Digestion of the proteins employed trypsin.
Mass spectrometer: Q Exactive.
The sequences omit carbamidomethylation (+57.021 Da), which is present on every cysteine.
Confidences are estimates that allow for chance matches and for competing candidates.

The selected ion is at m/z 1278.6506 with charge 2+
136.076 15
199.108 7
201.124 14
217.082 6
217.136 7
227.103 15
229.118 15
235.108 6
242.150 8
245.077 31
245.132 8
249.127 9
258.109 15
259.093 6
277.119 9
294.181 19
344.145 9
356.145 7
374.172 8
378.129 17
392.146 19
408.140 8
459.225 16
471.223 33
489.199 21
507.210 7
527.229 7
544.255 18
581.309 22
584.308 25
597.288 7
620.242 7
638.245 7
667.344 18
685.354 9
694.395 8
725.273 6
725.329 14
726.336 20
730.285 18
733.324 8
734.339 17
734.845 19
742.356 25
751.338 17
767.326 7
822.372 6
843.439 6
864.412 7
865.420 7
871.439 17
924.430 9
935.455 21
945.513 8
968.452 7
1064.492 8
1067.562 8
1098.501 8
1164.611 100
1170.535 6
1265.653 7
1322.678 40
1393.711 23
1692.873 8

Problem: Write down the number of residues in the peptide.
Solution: 22 residues.

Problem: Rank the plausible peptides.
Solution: EYDVMLLAEVAGTPPFEITWFK
Estimated probability: 90%
Not ruled out: -

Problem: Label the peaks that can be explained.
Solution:
- 136.08: imm(Y)
- 294.18: y2
- 374.17: int. PFE
- 408.14: b3
- 459.23: int. DVML
- 471.22: int. PPFE
- 489.20: b4-H2O
- 507.21: b4
- 581.31: y4
- 584.31: int. PPFEI
- 620.24: b5-H2O
- 638.25: b5
- 685.35: int. PPFEIT
- 694.40: y5
- 733.32: b6-H2O
- 751.34: b6
- 864.41: b7
- 865.42: b7 isotope
- 935.46: b8
- 1064.49: b9
- 1067.56: y8
- 1164.61: y9
- 1265.65: y10
- 1322.68: y11
- 1393.71: y12
- 1692.87: y15

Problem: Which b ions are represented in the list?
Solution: b3, b4, b5, b6, b7, b8 and b9.

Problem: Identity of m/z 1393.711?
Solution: m/z 1393.711 corresponds to y12, i.e. the last 12 residues (AGTPPFEITWFK), charge 1+.

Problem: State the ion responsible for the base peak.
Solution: It is y9 at m/z 1164.611: the last 9 residues (PPFEITWFK), charge 1+.